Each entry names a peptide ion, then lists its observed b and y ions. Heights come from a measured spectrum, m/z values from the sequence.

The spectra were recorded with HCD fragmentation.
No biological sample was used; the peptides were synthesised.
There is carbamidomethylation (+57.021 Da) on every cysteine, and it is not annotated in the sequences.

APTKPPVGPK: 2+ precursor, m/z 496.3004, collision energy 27
147.113|1 <y1>
169.097|20 <b2>
244.166|4 <y2>
270.145|15 <b3>
301.187|5 <y3>
361.732|4 <y7²⁺>
398.240|15 <b4>
412.255|11 <y8²⁺>
460.782|100 <y9²⁺>
497.308|3 <y5>
594.361|95 <y6>
691.414|4 <b7>
722.456|15 <y7>
748.435|4 <b8>
823.504|36 <y8>
920.556|4 <y9>

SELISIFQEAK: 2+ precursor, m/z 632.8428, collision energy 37
147.113|4 <y1>
217.082|100 <b2>
218.150|8 <y2>
330.166|31 <b3>
347.193|9 <y3>
443.250|1 <b4>
475.251|8 <y4>
622.320|19 <y5>
735.404|6 <y6>
822.436|30 <y7>
935.520|10 <y8>
1048.604|4 <y9>

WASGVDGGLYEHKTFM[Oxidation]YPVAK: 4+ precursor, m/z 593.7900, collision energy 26
147.113|13 <y1>
218.150|7 <y2>
258.124|36 <b2>
345.156|7 <b3>
414.271|7 <y4>
501.246|4 <b5>
510.587|18 <y12³⁺>
548.281|5 <y13³⁺>
550.794|4 <y9²⁺>
567.289|7 <y14³⁺>
577.334|5 <y5>
586.296|25 <y15³⁺>
616.273|2 <b6>
619.324|22 <y10²⁺>
624.638|20 <y16³⁺>
657.661|13 <y17³⁺>
676.668|27 <y18³⁺>
683.845|20 <y11²⁺>
705.679|100 <y19³⁺>
724.370|7 <y6>
729.358|31 <y20³⁺>
730.315|4 <b8>
742.682|4 <b20³⁺>
765.376|51 <y12²⁺>
821.919|11 <y13²⁺>
850.429|18 <y14²⁺>
871.438|2 <y7>
878.940|40 <y15²⁺>
936.453|84 <y16²⁺>
972.486|7 <y8>
985.988|7 <y17²⁺>
1014.498|7 <y18²⁺>
1100.581|4 <y9>

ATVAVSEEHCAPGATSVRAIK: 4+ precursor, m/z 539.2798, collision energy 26
147.113|4 <y1>
173.092|14 <b2>
272.160|4 <b3>
343.198|5 <b4>
387.745|2 <y7²⁺>
499.593|2 <y14³⁺>
500.301|7 <y10²⁺>
535.819|2 <y11²⁺>
571.618|30 <y16³⁺>
604.640|57 <y17³⁺>
615.835|3 <y12²⁺>
628.320|100 <y18³⁺>
661.342|63 <y19³⁺>
673.436|3 <y6>
684.364|5 <y13²⁺>
695.025|3 <y20³⁺>
748.886|5 <y14²⁺>
774.483|3 <y7>
813.407|2 <y15²⁺>
856.923|18 <y16²⁺>
902.542|2 <y9>
906.457|7 <y17²⁺>
941.976|4 <y18²⁺>
999.595|3 <y10>

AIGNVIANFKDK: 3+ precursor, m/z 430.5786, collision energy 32
147.113|6 <y1>
185.128|26 <b2>
242.150|2 <b3>
262.140|13 <y2>
326.177|1 <y5²⁺>
356.193|2 <b4>
361.695|4 <y6²⁺>
390.235|17 <y3>
418.237|12 <y7²⁺>
455.261|5 <b5>
467.771|6 <y8²⁺>
524.793|2 <y9²⁺>
537.303|16 <y4>
553.304|10 <y10²⁺>
651.346|26 <y5>
722.383|100 <y6>
835.467|68 <y7>
934.536|11 <y8>